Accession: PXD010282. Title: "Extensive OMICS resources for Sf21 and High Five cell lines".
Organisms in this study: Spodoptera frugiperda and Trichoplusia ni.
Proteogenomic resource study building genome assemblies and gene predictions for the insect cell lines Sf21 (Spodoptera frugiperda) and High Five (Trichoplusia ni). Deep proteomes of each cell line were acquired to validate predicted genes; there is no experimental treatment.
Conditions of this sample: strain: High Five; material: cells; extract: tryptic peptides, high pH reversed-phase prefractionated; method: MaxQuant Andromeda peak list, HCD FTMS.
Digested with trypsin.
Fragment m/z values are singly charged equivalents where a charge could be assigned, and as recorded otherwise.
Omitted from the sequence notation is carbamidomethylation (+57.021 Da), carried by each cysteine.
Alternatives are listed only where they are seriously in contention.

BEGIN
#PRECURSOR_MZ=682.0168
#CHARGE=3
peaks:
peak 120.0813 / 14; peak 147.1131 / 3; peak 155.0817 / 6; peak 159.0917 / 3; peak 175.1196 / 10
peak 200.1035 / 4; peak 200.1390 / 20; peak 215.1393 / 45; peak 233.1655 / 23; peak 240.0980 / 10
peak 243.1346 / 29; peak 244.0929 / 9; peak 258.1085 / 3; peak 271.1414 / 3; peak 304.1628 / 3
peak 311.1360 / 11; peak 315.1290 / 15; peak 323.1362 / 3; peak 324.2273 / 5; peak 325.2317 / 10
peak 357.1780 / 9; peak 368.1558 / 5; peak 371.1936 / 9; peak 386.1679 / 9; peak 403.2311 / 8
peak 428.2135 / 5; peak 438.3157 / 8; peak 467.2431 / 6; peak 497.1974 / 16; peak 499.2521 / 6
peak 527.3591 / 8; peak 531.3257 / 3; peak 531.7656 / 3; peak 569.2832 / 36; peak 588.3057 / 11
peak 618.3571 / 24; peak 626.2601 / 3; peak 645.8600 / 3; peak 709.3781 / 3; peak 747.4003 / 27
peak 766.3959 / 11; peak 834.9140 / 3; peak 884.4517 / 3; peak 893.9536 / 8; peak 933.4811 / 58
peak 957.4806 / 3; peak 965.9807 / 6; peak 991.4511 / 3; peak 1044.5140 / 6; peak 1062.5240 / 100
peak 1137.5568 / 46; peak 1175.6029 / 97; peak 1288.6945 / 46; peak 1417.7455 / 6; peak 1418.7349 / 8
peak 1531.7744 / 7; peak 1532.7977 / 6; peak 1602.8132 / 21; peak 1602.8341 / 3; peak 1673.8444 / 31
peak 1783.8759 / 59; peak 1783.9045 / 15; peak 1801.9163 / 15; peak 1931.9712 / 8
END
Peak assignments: 175.12 [y1+], 304.16 [y2+], 403.23 [y3+], 531.33 [y4+], 618.36 [y5+], 747.40 [y6+], 933.48 [y7+], 467.24 [y7++], 1062.52 [y8+], 531.77 [y8++], 1175.60 [y9+], 588.31 [y9++], 1288.69 [y10+], 1417.75 [y11+], 709.38 [y11++], 1531.77 [y12+], 766.40 [y12++], 1602.81 [y13+], 1673.84 [y14+], 1801.92 [y15+], 965.98 [y16++], 243.13 [b2+], 371.19 [b3+], 1044.51 [y8-H2O+], 1783.90 [y15-H2O+], 215.14 [a2+], 200.10 [int QA], 240.10 [int EQ-H2O], 244.09 [int NE], 258.11 [int EQ], 271.14 [int QAA], 315.13 [int ANE], 357.18 [int NEI], 386.17 [int AANE], 428.21 [int ANEI], 159.09 [imm. W]
Likeliest peptide: IEQAANEIIEWESKVER (confidence 99%)
PTMs: none | Formula: C89H142N24O31 | Precursor error: +0.6 ppm | Intensity explained: 67% | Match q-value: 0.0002 | From protein: Sorting nexin-2 isoform X1 (LOC113504885, A0A7E5WRC0) | Protein positions: 391-407 | Neutral mass: 2043.029 Da | Residues whose order the peaks leave open: none